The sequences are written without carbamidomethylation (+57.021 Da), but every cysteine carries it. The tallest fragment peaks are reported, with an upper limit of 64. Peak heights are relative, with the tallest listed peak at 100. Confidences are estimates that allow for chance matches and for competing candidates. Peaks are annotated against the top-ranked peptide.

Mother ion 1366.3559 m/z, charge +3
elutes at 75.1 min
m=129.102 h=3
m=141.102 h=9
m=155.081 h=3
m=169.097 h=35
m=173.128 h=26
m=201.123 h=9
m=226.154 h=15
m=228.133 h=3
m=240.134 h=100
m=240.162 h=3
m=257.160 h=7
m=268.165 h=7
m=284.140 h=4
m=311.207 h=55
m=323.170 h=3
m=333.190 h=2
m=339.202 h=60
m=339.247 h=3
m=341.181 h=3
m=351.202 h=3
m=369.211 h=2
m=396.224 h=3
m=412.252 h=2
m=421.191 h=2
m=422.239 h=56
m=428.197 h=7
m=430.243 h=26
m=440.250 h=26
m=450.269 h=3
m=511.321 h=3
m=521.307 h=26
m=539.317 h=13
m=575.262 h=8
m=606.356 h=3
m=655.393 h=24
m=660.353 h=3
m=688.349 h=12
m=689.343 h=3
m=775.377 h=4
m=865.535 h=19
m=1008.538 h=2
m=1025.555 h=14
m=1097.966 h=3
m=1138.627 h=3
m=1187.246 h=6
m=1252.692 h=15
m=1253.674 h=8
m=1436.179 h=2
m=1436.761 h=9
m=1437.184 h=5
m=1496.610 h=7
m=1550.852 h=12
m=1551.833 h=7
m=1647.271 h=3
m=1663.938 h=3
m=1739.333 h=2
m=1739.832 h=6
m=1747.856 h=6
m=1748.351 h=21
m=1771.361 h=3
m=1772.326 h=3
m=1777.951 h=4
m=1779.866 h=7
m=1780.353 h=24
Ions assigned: y2 at 333.190, y3 at 430.243, y5 at 655.393, y7 at 865.535, y8 at 1025.555, y9 at 1138.627, y10 at 1252.692, y13 at 1550.852, y14 at 1663.938, y15 at 1777.951, y26++ at 1436.179, y32++ at 1779.866, b2 at 201.123, b4 at 369.211, b5 at 440.250, b6 at 539.317, y1-H2O at 129.102, y8-NH3 at 1008.538, y32-NH3++ at 1771.361, b4-H2O at 351.202, b5-H2O at 422.239, b6-H2O at 521.307, a2 at 173.128, a5 at 412.252, a6 at 511.321, int. PAA at 240.134, int. VPA at 268.165, int. VPAA at 339.202, int. ICF at 421.191, int. PGIC at 428.197, int. PGICF at 575.262, int. PGICFL at 688.349, y32++ 13C at 1780.353
Plausible peptides:
#1 TVPAAVPGICFLSGGM[+15.9949]SEEDATLNLNAINLCPLPKPWK | fairly high, 90%
Chemical formula: C182H290N46O55S3; Calculated mass: 4096.0472 Da; Mass error: -0.3 ppm; Backbone bonds with an ion: 15 of 37; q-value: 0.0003; Precursor neutral mass: 4096.046 Da; Stretches of unproven order: T1-V2, P3-A4, P7-L12, S13-L23, N26-I28, P32-L33, P34-K35, W37-K38

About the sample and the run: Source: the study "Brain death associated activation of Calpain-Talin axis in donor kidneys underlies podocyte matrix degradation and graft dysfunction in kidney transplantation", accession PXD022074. Derived from Homo sapiens. Sample conditions: run type: fraction series; material: kidney cortex biopsy, pooled; fraction: gel slice 15. For digestion, trypsin was used. Mass spectrometer: Q Exactive HF.